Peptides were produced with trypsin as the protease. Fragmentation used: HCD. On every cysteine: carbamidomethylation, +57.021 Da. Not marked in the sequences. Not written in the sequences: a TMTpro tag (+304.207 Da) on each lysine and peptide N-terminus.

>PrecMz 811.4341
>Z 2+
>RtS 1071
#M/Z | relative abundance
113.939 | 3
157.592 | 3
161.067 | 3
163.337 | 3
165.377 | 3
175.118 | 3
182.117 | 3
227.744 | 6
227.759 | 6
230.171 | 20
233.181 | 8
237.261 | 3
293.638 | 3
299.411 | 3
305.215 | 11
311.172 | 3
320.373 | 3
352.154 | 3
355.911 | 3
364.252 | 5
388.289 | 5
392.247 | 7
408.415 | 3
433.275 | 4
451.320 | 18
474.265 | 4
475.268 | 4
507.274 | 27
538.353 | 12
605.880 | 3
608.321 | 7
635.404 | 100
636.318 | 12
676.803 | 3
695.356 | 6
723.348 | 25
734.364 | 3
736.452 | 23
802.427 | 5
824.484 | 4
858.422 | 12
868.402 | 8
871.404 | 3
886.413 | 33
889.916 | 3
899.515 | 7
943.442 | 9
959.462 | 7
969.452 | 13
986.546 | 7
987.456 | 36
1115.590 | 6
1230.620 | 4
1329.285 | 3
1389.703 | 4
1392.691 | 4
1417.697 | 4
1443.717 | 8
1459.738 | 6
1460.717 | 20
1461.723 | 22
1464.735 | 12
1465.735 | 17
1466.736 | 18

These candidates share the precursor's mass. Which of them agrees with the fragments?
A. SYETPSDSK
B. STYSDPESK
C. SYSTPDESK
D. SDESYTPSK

SDESYTPSK, candidate D. Per candidate, the matched b and y ions number 4 for A, 5 for B, 4 for C and 14 for D.

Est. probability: 99%
Ion assignments: 305.215 [intact tag], 364.252 [a1+], 392.247 [b1+], 451.320 [y1+], 507.274 [b2+], 538.353 [y2+], 608.321 [a3+], 635.404 [y3+], 636.318 [b3+], 695.356 [a4+], 723.348 [b4+], 736.452 [y4+], 802.427 [precursor-H2O++], 858.422 [a5+], 868.402 [b5-H2O+], 886.413 [b5+], 899.515 [y5+], 959.462 [a6+], 969.452 [b6-H2O+], 986.546 [y6+], 987.456 [b6+], 1115.590 [y7+], 1230.620 [y8+]